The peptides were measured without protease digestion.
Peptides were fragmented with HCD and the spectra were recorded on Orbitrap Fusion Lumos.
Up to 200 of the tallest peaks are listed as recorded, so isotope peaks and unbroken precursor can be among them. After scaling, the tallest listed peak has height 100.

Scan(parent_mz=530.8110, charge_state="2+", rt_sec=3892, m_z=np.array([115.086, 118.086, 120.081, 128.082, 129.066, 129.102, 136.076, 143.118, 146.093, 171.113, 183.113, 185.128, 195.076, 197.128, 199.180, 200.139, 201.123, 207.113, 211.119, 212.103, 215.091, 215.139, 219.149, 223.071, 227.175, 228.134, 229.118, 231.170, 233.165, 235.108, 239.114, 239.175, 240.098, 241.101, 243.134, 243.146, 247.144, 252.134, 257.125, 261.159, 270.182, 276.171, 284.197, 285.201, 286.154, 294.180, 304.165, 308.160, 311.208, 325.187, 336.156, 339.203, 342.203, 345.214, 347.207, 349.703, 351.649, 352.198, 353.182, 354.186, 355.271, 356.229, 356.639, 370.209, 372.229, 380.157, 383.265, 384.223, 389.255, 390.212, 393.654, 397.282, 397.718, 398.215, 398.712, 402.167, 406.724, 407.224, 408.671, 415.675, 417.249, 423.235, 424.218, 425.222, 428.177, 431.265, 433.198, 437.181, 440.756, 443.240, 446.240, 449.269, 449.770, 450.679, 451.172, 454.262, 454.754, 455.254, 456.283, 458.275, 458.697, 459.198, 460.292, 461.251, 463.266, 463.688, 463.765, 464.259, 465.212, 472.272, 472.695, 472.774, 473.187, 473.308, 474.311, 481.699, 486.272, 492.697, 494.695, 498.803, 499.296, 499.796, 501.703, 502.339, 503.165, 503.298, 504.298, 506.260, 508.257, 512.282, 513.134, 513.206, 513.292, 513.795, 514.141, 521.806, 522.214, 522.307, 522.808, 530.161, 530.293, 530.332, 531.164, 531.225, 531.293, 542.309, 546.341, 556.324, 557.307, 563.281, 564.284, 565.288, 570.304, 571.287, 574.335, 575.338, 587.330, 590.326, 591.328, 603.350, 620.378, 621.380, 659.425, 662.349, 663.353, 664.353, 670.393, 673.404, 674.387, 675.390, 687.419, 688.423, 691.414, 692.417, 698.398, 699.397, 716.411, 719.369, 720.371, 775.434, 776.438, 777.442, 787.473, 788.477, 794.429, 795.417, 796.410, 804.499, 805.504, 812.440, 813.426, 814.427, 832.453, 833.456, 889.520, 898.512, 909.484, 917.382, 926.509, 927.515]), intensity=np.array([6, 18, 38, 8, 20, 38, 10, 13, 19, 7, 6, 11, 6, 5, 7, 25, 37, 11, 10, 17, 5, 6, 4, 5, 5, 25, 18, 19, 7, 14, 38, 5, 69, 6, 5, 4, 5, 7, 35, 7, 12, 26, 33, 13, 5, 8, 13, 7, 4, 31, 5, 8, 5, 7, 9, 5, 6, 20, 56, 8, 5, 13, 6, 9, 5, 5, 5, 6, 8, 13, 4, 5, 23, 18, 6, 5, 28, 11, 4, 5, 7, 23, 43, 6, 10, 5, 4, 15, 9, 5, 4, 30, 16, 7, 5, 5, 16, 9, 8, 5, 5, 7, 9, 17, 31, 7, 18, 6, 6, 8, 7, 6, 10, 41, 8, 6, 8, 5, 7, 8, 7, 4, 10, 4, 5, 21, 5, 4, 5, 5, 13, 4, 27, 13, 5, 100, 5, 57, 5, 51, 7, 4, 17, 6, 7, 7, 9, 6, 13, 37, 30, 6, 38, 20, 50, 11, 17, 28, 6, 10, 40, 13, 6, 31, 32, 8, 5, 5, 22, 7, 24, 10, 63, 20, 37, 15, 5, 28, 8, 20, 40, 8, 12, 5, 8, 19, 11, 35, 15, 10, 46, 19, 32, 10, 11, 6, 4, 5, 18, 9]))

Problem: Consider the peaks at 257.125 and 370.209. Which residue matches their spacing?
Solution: Here the gap is 113.084, a match for leucine or isoleucine (L/I) with its residue mass of 113.084.

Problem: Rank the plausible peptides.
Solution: QQIAFKNLV
Estimated confidence: 99%
Close rivals: none found

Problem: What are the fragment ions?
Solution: parent-H2O^2 = 521.806; b2-NH3 = 240.098; y6 = 691.414; parent-H2O^2 13C = 522.307; b3-NH3 = 353.182; b7-NH3 = 813.426; b4-NH3 = 424.218; y4 = 473.308; y5 = 620.378; b2-H2O = 239.114; b5-H2O = 570.304; immonium F = 120.081; b6-H2O = 698.398; y7 = 804.499; b2 = 257.125; b8-H2O^2 = 463.266; b7-H2O^2 = 406.724; internal FK = 276.171; internal NL-CO = 200.139; internal NL = 228.134; b4-H2O = 423.235; y6-NH3 = 674.387; internal FKNL = 503.298; b5-NH3 = 571.287; y6 13C = 692.417; b3-H2O = 352.198; b7-NH3 13C = 814.427; y2 = 231.170; b8-H2O^2 13C = 463.765; y1 = 118.086; b8-NH3 = 926.509; internal AFKN = 461.251; y7 13C = 805.504; b6-H2O 13C = 699.397; internal KNL = 356.229; y5 13C = 621.380; internal FKN = 390.212; y7-NH3 = 787.473; b7-H2O^2 13C = 407.224; internal IA = 185.128; b7-H2O = 812.440; y5-NH3 = 603.350; b3 = 370.209; internal AFK = 347.207; b8-NH3 13C = 927.515; internal IAFK = 460.292; b3-NH3 13C = 354.186; y4-NH3 = 456.283; y4 13C = 474.311; b8^2 = 472.272; y6-NH3 13C = 675.390; y3 = 345.214; b4-NH3 13C = 425.222; b2-NH3 13C = 241.101; b8^2 13C = 472.774; internal FKNL 13C = 504.298; b6-H2O^2 = 349.703; b6 = 716.411; y7-NH3 13C = 788.477; parent-H2O^2 13C2 = 522.808; internal KN = 243.146

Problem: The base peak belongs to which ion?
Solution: The peak at m/z 521.806 belongs to parent-H2O^2, i.e. the whole peptide after loss of water.

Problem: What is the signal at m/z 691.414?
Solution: The annotation at m/z 691.414 is y6, which stands for the last 6 residues (AFKNLV), charge 1+.

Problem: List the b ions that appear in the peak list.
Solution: b2, b3, b6 and b8.

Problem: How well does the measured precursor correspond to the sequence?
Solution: The mass error is -0.2 ppm, as the calculated m/z is 530.8111.